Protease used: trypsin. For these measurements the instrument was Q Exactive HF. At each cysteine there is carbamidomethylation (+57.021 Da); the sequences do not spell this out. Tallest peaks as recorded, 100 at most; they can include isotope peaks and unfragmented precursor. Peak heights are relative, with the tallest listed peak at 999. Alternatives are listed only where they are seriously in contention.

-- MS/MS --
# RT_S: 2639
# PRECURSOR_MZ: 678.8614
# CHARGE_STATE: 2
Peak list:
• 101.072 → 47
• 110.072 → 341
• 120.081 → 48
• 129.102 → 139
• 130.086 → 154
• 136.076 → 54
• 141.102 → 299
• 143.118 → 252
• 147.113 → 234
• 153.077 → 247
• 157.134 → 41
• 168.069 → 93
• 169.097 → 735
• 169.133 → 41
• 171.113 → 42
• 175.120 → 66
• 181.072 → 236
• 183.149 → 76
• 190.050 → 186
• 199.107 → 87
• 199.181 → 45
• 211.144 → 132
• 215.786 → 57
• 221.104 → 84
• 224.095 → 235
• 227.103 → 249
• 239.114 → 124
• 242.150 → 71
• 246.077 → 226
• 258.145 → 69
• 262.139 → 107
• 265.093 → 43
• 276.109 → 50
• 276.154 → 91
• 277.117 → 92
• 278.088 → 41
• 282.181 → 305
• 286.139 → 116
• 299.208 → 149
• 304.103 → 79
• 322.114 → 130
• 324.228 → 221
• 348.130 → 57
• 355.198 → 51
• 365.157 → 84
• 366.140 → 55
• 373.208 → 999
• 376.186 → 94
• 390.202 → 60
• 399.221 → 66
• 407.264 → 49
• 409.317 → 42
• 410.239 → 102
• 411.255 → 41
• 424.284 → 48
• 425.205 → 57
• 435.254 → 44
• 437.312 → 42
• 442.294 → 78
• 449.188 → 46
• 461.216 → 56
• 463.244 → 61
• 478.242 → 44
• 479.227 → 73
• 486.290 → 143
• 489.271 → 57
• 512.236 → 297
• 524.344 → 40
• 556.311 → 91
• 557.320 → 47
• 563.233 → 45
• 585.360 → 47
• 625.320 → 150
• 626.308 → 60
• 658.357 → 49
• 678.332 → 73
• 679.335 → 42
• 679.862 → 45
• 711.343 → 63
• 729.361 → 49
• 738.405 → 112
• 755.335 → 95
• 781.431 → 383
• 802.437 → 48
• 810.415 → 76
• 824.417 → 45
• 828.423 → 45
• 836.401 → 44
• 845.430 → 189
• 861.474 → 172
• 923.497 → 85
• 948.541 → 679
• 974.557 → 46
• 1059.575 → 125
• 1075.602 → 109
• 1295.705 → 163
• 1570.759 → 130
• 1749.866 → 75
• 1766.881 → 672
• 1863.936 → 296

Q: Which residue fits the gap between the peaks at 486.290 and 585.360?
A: Gap: 99.070 | Match: valine (V) | Residue mass: 99.068

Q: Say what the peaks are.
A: 147.113 [y1+ +K], 276.154 [y2+ +E], 373.208 [y3+ +P], 486.290 [y4+ +L], 585.360 [y5+ +V], 861.474 [y7+ +FE], 974.557 [y8+ +I], 1075.602 [y9+ +T], 181.072 [b1+ +(+43.01)-H], 129.102 [y1-H2O+], 130.086 [y1-NH3+], 258.145 [y2-H2O+], 355.198 [y3-H2O+], 365.157 [b3-H2O+], 478.242 [b4-H2O+], 153.077 [a1+], 376.186 [int FEV], 390.202 [int IFE], 489.271 [int IFEV], 110.072 [imm(H)], 120.081 [imm(F)]

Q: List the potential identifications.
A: (+43.01)-HTTIFEVLPEK
Certainty: very likely, 90%

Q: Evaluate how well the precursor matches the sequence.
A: Error -0.2 ppm vs. calculated m/z 678.8615.

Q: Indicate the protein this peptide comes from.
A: Serotransferrin (Tf, Q921I1), residues 226 to 236; it is shared, with other genes numbering 1.

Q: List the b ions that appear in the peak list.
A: b1.

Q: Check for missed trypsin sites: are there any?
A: None present.